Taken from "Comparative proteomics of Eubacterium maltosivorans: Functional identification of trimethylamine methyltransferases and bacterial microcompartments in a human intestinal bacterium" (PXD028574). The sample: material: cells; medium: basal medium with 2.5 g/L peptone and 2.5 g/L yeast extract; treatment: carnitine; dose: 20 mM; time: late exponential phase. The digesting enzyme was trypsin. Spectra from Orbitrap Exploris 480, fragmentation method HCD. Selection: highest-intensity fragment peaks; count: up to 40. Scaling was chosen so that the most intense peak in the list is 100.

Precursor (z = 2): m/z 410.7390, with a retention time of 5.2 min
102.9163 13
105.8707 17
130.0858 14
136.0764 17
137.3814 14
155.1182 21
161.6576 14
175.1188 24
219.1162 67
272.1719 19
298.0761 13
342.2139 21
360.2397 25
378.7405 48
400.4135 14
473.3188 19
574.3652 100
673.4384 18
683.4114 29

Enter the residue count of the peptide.
It contains 7 residues.

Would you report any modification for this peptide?
Yes, this peptide carries oxidation on M1.

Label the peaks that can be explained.
y1+ = 175.1188 | y3+ = 360.2397 | y4+ = 473.3188 | y5+ = 574.3652 | y6+ = 673.4384 | a2+ = 219.1162 | parent-CH4SO++ = 378.7405

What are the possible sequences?
M[Oxidation]VTLGKR (0.99)

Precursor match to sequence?
The m/z calculates to 410.7391, so the error is -0.3 ppm.

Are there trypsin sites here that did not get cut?
The number of missed sites is 1: after K6.

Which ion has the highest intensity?
m/z 574.3652 is due to y5+, that is, the last 5 residues (TLGKR), charge 1+.

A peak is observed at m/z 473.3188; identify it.
m/z 473.3188 corresponds to y4+, i.e. the last 4 residues (LGKR), charge 1+.